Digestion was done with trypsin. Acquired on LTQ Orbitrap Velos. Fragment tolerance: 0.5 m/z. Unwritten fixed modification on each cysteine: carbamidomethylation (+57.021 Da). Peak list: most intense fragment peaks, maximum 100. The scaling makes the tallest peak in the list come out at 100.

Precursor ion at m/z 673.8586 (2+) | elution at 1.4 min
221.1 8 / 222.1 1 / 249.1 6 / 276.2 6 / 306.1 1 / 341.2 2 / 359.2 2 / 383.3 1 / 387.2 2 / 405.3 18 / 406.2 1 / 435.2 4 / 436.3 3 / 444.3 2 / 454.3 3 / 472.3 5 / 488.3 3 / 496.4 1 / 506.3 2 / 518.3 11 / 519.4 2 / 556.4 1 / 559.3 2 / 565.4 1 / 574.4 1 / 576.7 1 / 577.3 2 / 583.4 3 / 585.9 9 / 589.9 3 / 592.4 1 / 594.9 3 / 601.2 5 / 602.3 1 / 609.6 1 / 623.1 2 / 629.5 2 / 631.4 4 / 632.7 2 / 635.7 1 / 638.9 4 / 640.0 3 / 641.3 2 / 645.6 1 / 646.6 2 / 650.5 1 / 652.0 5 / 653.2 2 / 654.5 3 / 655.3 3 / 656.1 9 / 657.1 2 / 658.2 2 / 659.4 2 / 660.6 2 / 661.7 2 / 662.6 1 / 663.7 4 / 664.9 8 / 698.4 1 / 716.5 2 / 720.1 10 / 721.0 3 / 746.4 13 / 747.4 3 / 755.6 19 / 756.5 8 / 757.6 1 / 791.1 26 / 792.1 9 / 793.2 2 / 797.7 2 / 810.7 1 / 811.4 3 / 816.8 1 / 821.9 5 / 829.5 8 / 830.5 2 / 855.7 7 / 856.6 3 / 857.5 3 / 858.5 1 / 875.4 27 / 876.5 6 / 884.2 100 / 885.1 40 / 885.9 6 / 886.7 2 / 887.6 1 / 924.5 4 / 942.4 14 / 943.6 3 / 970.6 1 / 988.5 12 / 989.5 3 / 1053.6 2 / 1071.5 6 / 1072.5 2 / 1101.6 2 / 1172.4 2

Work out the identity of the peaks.
276.2 is y2, 405.3 is y3, 518.3 is y4, 631.4 is y5, 746.4 is y6, 875.4 is y7, 988.5 is y8, 594.9 is y10^2, 359.2 is b4, 472.3 is b5, 601.2 is b6, 716.5 is b7, 829.5 is b8, 942.4 is b9, 1071.5 is b10, 387.2 is y3-18, 857.5 is y7-18, 585.9 is y10-18^2, 341.2 is b4-18, 454.3 is b5-18, 583.4 is b6-18, 811.4 is b8-18, 924.5 is b9-18, 664.9 is precursor-18^2, 406.2 is y3 isotope, 519.4 is y4 isotope, 602.3 is b6 isotope, 747.4 is y6 isotope, 830.5 is b8 isotope, 858.5 is y7-18 isotope, 876.5 is y7 isotope, 943.6 is b9 isotope, 989.5 is y8 isotope, 1072.5 is b10 isotope

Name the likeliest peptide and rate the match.
ASSLLEDILETR
Confidence: almost certain
Runners-up: none

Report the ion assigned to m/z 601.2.
The signal at m/z 601.2 corresponds to b6, namely the first 6 residues (ASSLLE), charge 1+.

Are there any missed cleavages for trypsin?
No missed sites.

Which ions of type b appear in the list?
b4, b5, b6, b7, b8, b9 and b10.